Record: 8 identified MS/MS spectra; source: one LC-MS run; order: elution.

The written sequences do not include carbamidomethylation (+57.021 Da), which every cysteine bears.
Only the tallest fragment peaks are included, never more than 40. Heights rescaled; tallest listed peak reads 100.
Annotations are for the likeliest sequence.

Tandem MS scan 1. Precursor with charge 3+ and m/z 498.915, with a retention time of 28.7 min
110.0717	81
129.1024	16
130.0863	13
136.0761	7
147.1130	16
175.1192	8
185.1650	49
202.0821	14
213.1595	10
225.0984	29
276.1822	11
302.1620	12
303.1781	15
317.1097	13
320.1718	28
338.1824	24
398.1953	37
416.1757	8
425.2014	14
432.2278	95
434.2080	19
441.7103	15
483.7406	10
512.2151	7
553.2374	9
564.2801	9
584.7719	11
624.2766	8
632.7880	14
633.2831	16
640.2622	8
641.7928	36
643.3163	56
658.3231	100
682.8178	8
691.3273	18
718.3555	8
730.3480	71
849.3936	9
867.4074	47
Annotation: {"110.0717": "Imm-H", "175.1192": "y1", "185.1650": "a2", "202.0821": "internal-NS", "213.1595": "b2", "225.0984": "internal-HS", "303.1781": "y2", "317.1097": "internal-NSD", "416.1757": "internal-VNSD", "425.2014": "y7-H2O 2+", "434.2080": "y7 2+", "483.7406": "y8 2+", "584.7719": "y10 2+", "632.7880": "y11-H2O 2+", "633.2831": "y11-NH3 2+", "641.7928": "y11 2+", "643.3163": "y5", "682.8178": "y12-NH3 2+", "691.3273": "y12 2+", "730.3480": "y6", "849.3936": "y7-H2O", "867.4074": "y7"}
Candidate: IVNSDVHSPNEQR (99%)

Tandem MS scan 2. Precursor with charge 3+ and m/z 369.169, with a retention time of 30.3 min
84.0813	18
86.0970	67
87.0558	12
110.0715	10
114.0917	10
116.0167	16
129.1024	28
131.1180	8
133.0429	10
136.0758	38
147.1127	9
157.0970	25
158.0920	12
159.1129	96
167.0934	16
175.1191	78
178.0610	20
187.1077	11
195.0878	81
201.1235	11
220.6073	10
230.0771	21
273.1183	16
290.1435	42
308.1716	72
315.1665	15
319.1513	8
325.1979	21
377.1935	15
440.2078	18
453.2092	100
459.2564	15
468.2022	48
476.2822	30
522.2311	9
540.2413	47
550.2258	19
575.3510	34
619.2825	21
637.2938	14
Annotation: {"86.0970": "Imm-L/I", "110.0715": "Imm-H", "133.0429": "Imm-C(cam)", "136.0758": "Imm-Y", "158.0920": "y1-NH3", "167.0934": "a2", "175.1191": "y1", "195.0878": "b2", "273.1183": "y2-NH3", "290.1435": "y2", "308.1716": "b3", "319.1513": "y5 2+", "440.2078": "a4", "453.2092": "y3", "468.2022": "b4", "522.2311": "y4-H2O", "540.2413": "y4", "619.2825": "y5-H2O", "637.2938": "y5"}
Candidate: GHLCPSYDR as its M+1 isotope (99%)

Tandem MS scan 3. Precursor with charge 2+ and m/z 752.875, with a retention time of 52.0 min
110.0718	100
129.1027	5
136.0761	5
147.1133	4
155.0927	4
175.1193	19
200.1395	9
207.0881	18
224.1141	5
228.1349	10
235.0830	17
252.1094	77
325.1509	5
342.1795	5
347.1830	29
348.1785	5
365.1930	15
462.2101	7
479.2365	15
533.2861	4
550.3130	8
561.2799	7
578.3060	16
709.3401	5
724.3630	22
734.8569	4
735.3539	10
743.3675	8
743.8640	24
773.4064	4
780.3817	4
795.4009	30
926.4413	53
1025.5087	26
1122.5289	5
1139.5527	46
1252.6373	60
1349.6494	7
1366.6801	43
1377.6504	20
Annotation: {"110.0718": "Imm-H", "136.0761": "Imm-Y", "175.1193": "y1", "200.1395": "internal-NL-CO", "224.1141": "a2", "228.1349": "internal-NL", "235.0830": "b2-NH3", "252.1094": "b2", "342.1795": "internal-NLN", "347.1830": "b3-H2O", "365.1930": "b3", "462.2101": "b4-NH3", "479.2365": "b4", "550.3130": "a5", "561.2799": "b5-NH3", "578.3060": "b5", "709.3401": "b6", "724.3630": "y6", "743.3675": "precursor-H2O 2+", "743.8640": "precursor-NH3 2+", "780.3817": "b7", "795.4009": "y7", "926.4413": "y8", "1025.5087": "y9", "1122.5289": "y10-NH3", "1139.5527": "y10", "1252.6373": "y11", "1349.6494": "y12-NH3", "1366.6801": "y12"}
Candidate: HNLNVMAGYTVER as its M+1 isotope (99%)

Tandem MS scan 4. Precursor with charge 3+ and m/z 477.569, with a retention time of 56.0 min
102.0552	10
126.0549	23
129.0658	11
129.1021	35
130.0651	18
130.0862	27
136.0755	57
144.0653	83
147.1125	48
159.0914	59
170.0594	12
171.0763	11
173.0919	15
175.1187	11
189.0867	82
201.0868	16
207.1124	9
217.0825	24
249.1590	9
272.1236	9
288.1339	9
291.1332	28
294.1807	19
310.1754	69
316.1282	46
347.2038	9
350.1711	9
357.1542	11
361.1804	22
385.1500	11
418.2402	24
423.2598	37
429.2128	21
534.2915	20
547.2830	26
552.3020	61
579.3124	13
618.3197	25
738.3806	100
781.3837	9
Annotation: {"102.0552": "Imm-E", "136.0755": "Imm-Y", "173.0919": "a2", "175.1187": "y1", "201.0868": "b2", "272.1236": "b3", "347.2038": "y3", "418.2402": "y4", "547.2830": "y5", "618.3197": "y6", "781.3837": "y7"}
Candidate: AEAYLTYAEATAR as its M+1 isotope (98%)

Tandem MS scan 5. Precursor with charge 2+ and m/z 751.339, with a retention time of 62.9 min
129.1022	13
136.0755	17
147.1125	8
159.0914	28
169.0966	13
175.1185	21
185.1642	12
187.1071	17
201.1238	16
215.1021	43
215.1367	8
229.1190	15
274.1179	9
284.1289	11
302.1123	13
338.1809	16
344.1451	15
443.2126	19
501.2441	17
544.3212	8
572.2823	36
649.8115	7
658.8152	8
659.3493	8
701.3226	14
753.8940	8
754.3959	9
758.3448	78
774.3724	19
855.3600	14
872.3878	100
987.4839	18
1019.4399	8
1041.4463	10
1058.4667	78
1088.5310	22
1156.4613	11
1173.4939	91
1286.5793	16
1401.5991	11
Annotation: {"136.0755": "Imm-Y", "159.0914": "Imm-W", "175.1185": "y1", "187.1071": "a2", "201.1238": "internal-DI-CO", "215.1021": "b2", "229.1190": "internal-DI", "274.1179": "internal-DW-CO", "302.1123": "internal-DW", "338.1809": "y2", "344.1451": "internal-DID", "443.2126": "b4", "501.2441": "y3", "572.2823": "y4", "701.3226": "y5", "758.3448": "y6", "855.3600": "y7-NH3", "872.3878": "y7", "1041.4463": "y8-NH3", "1058.4667": "y8", "1156.4613": "y9-NH3", "1173.4939": "y9", "1286.5793": "y10", "1401.5991": "y11"}
Candidate: VDIDWNGEAYYR as its M+1 isotope (99%)

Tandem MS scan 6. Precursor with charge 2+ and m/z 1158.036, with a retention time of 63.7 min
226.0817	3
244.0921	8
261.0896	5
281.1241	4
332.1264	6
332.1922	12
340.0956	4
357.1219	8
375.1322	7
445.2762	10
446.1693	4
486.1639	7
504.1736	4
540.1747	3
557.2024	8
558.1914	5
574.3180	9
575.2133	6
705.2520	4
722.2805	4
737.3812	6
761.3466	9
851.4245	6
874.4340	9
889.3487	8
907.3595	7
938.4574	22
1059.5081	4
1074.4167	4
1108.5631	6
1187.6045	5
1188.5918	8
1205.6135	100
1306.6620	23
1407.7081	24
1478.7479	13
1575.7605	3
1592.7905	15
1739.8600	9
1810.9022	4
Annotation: {"226.0817": "b2-H2O", "244.0921": "b2", "261.0896": "internal-ME", "332.1264": "internal-MEA", "332.1922": "y3", "357.1219": "b3-H2O", "375.1322": "b3", "445.2762": "y4", "446.1693": "internal-NMEA", "486.1639": "b4-H2O", "504.1736": "b4", "557.2024": "b5-H2O", "558.1914": "b5-NH3", "574.3180": "y5", "575.2133": "b5", "705.2520": "b6-NH3", "722.2805": "b6", "737.3812": "y6", "851.4245": "y7", "889.3487": "b8-H2O", "907.3595": "b8", "938.4574": "y8", "1108.5631": "y10", "1187.6045": "y11-H2O", "1188.5918": "y11-NH3", "1205.6135": "y11", "1306.6620": "y12", "1407.7081": "y13", "1478.7479": "y14", "1575.7605": "y15-NH3", "1592.7905": "y15", "1739.8600": "y16", "1810.9022": "y17"}
Candidate: ENMEAFNATTPGISNYEIGQK as its M+1 isotope (99%)

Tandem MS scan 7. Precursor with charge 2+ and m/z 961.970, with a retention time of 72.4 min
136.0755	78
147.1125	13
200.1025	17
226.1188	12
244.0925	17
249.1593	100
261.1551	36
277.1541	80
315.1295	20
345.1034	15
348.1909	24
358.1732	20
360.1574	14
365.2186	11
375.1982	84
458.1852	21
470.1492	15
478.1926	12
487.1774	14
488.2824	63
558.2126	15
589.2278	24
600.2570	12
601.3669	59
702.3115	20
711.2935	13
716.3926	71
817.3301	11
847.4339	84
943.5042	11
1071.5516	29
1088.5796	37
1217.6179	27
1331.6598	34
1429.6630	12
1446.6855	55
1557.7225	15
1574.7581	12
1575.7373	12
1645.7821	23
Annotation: {"136.0755": "Imm-Y", "147.1125": "y1", "200.1025": "internal-AQ", "244.0925": "internal-QD", "249.1593": "a2", "261.1551": "y2", "277.1541": "b2", "315.1295": "internal-AQD", "348.1909": "b3", "358.1732": "y3-NH3", "360.1574": "internal-LMD", "375.1982": "y3", "478.1926": "internal-YAQD", "487.1774": "internal-QDNE", "488.2824": "y4", "601.3669": "y5", "716.3926": "y6", "817.3301": "b7-NH3", "847.4339": "y7", "1071.5516": "y9-NH3", "1088.5796": "y9", "1217.6179": "y10", "1331.6598": "y11", "1429.6630": "y12-NH3", "1446.6855": "y12", "1557.7225": "y13-NH3", "1574.7581": "y13", "1645.7821": "y14"}
Candidate: LYAQDNEQLMDLLNNK as its M+1 isotope (99%)

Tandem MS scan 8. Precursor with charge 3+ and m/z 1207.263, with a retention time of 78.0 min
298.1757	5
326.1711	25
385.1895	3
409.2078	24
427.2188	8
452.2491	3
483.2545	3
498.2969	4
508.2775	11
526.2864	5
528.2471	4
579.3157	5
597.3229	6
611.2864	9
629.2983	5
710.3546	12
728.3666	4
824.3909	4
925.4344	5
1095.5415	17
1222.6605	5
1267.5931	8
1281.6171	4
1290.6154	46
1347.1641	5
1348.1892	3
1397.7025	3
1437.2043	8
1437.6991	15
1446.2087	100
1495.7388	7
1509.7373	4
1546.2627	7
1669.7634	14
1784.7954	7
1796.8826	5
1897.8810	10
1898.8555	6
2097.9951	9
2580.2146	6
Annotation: {"298.1757": "internal-TVP", "326.1711": "internal-PEV", "427.2188": "internal-PEVT", "483.2545": "internal-PANTV", "526.2864": "internal-PEVTV", "528.2471": "b5", "611.2864": "b6-H2O", "629.2983": "b6", "710.3546": "b7-H2O", "728.3666": "b7", "824.3909": "y7", "925.4344": "y8", "1095.5415": "y10", "1267.5931": "y12", "1281.6171": "y25-H2O 2+", "1290.6154": "y25 2+", "1347.1641": "y26 2+", "1397.7025": "y27 2+", "1437.2043": "y28-H2O 2+", "1437.6991": "y28-NH3 2+", "1446.2087": "y28 2+", "1495.7388": "y29 2+", "1509.7373": "y15", "1546.2627": "y30 2+", "1669.7634": "y16", "1784.7954": "y17", "1897.8810": "y18", "2097.9951": "y20", "2580.2146": "y25"}
Candidate: AMPEVTVPTIPANTVSILDCGGKGDGITSNTEAFR as its M+1 isotope (90%)

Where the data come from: The sample was taken from Segatella baroniae B14. Protein extraction, SDS-PAGE, in-gel tryptic digest, STAGE tips; nano-LC (C18, 110 min gradient) on Q Exactive HF-X, label-free quantification with MaxQuant. Experimental condition: strain: B14; material: cells; medium: M2-B. The proteins were cleaved with trypsin. For these spectra the fragmentation method was HCD.